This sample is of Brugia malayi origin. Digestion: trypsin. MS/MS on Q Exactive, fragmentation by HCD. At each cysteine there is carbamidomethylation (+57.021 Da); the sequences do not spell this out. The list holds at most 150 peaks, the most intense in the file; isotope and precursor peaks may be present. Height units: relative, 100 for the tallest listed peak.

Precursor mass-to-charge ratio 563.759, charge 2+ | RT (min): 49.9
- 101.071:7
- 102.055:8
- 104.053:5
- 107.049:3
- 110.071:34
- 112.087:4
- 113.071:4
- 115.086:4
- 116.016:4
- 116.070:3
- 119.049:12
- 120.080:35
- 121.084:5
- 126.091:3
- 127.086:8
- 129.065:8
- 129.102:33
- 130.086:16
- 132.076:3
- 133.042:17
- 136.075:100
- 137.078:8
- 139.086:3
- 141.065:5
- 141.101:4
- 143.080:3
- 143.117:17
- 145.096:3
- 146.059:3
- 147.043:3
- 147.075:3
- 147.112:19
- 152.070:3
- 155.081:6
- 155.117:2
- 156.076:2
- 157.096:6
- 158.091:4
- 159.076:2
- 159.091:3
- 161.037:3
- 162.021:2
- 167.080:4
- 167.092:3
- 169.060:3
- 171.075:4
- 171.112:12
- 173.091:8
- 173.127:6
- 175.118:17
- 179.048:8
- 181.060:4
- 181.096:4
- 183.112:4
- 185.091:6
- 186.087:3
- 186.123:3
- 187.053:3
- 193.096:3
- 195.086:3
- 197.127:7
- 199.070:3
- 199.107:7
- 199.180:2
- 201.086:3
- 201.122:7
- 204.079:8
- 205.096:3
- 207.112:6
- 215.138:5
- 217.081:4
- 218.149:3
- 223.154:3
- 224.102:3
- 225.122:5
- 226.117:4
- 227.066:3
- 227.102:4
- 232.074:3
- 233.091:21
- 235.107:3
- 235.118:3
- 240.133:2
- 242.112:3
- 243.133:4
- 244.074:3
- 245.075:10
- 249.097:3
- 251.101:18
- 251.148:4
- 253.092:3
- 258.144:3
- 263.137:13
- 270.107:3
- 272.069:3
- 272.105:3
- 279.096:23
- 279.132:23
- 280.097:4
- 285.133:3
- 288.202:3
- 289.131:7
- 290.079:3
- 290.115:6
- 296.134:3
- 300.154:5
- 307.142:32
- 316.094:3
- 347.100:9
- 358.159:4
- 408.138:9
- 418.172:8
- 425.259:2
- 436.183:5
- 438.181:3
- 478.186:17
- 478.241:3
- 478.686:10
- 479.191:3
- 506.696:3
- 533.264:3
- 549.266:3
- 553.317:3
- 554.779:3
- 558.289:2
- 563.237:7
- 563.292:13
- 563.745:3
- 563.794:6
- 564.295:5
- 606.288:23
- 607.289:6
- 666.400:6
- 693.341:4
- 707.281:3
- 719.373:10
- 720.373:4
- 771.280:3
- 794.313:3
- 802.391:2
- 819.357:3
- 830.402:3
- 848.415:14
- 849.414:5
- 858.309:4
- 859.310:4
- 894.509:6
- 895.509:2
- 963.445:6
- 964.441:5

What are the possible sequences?
YDELGLECK (prob. 0.99)

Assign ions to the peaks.
136.075 imm Y; 129.102 y(1)-H2O; 307.142 y(2); 279.096 b(2); 606.288 y(5); 147.112 y(1); 251.101 a(2); 133.042 imm C(cam); 130.086 y(1)-NH3; 848.415 y(7); 719.373 y(6); 408.138 b(3); 137.078 imm Y M+1; 418.172 y(3)-H2O; 102.055 imm E; 289.131 y(2)-H2O; 607.289 y(5) M+1; 963.445 y(8); 290.115 y(2)-NH3; 436.183 y(3); 849.414 y(7) M+1; 964.441 y(8) M+1; 300.154 internal ELG; 358.159 internal DEL; 720.373 y(6) M+1; 280.097 b(2) M+1; 830.402 y(7)-H2O; 549.266 y(4)